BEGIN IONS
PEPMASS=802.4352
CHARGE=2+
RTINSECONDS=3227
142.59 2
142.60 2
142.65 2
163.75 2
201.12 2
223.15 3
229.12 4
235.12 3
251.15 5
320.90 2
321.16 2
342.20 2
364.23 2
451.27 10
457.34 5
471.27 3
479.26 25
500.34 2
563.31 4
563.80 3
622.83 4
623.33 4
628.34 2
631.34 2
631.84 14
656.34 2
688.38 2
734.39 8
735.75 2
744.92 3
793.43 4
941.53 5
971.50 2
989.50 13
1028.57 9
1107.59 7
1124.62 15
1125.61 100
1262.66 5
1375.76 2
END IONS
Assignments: 457.34 is y3 +K[+8.0142]R[+10.0083]K[+8.0142], 941.53 is y7, 471.27 is y7++, 1028.57 is y8 +S, 1125.61 is y9 +P, 563.31 is y9++, 1262.66 is y10 +H, 631.84 is y10++, 1375.76 is y11 +L, 688.38 is y11++, 744.92 is y12++ +L, 229.12 is b2 +DL, 342.20 is b3 +L, 479.26 is b4 +H, 1107.59 is y9-H2O, 622.83 is y10-H2O++, 623.33 is y10-NH3++, 201.12 is a2, 451.27 is a4, 793.43 is precursor-H2O++, 223.15 is internal LH-CO, 235.12 is internal HP, 251.15 is internal LH, 364.23 is internal LLH
Candidate peptides: {"DLLHPSPEEEK[+8.0142]R[+10.0083]K[+8.0142]": "secure"}
Elemental formula: C50[13C]18H112N12[15N]8O23; Theoretical neutral mass: 1602.8576 Da; Error: -1.1 ppm; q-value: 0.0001; Precursor neutral mass: 1602.856 Da; Residues the ladder does not order: P7-E10, K11-K13

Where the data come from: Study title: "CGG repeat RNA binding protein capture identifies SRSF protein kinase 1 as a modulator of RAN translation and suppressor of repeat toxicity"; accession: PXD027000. Organism: Homo sapiens. Sample conditions: strain: HEK293T; material: cells; extract: FLAG pull-down of PP7-tagged RNA. The protease used was trypsin. The peptide ions were fragmented by HCD; the mass spectrometer was Orbitrap Fusion.